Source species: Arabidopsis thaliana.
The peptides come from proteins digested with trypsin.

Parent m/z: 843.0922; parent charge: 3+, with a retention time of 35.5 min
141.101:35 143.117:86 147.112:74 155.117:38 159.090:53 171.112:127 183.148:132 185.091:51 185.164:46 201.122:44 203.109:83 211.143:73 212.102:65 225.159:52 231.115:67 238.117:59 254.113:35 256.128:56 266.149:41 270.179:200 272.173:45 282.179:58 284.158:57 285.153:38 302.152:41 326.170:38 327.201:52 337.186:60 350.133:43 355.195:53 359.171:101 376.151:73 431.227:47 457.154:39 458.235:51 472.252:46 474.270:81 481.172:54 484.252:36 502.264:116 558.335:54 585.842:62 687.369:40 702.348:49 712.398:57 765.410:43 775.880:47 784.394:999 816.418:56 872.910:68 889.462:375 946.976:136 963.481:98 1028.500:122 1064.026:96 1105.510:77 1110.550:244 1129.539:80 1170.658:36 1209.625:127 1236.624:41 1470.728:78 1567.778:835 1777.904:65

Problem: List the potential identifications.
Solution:
- GIVMAYDPIPNFVFFEEGTKPR (0.99)

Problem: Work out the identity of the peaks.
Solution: 143.117 -> a2, 171.112 -> b2, 183.148 -> int(PI-CO), 211.143 -> int(PI), 212.102 -> int(PN), 231.115 -> int(VM), 270.179 -> b3, 272.173 -> y2, 302.152 -> int(VMA), 326.170 -> int(DPI), 327.201 -> int(TKP), 350.133 -> int(AYD), 359.171 -> int(PNF), 376.151 -> int(YDP), 458.235 -> int(PNFV), 472.252 -> b5, 481.172 -> int(MAYD), 558.335 -> y5, 687.369 -> y6, 775.880 -> y13-NH3 2+, 784.394 -> y13 2+, 816.418 -> y7, 889.462 -> y15 2+, 946.976 -> y16 2+, 963.481 -> y8, 1028.500 -> y17 2+, 1064.026 -> y18 2+, 1110.550 -> y9, 1129.539 -> y19 2+, 1209.625 -> y10, 1470.728 -> y12, 1567.778 -> y13, 1777.904 -> y15

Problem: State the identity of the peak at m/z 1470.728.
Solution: The ion at m/z 1470.728 is y12, corresponding to the last 12 residues (NFVFFEEGTKPR), charge 1+.

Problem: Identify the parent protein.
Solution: AD domain-containing protein (At1g24050, A0A178WHV7), residues 37 to 58.

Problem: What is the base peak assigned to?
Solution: Ion: y13 2+. m/z: 784.394. Corresponds to the last 13 residues (PNFVFFEEGTKPR), charge 2+.

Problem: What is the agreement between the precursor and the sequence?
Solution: The mass error is -2.7 ppm, as the calculated m/z is 843.0945.